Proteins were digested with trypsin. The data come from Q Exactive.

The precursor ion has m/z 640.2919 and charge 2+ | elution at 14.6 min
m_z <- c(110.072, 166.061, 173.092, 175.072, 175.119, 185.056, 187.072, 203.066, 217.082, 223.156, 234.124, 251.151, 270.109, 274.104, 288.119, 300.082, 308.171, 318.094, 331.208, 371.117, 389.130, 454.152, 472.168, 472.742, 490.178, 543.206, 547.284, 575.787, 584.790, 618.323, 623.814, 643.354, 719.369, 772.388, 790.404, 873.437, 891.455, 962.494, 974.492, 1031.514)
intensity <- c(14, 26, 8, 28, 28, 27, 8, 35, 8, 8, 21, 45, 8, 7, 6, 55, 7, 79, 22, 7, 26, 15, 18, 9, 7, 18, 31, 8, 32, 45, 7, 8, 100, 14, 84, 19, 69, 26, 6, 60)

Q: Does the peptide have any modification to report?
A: The answer is no.

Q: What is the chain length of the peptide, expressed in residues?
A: A total of 13 residues.

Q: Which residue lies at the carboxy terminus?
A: The residue is arginine (R).

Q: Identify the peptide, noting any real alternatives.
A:
1. DSDATATASEGVR: 0.99

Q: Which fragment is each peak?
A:
- 175.119: y1
- 331.208: y3
- 547.284: y5
- 618.323: y6
- 719.369: y7
- 790.404: y8
- 891.455: y9
- 962.494: y10
- 203.066: b2
- 318.094: b3
- 389.130: b4
- 490.178: b5
- 772.388: y8-H2O
- 873.437: y9-H2O
- 472.742: y10-H2O^2+
- 185.056: b2-H2O
- 300.082: b3-H2O
- 371.117: b4-H2O
- 472.168: b5-H2O
- 543.206: b6-H2O
- 175.072: a2
- 173.092: internal AT
- 187.072: internal DA
- 217.082: internal SE
- 270.109: internal DAT-H2O
- 274.104: internal SDA
- 288.119: internal DAT

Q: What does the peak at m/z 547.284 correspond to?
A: The identity of the m/z 547.284 peak is y5: the last 5 residues (SEGVR), charge 1+.

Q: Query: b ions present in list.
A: b2, b3, b4 and b5.

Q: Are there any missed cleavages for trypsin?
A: There are none.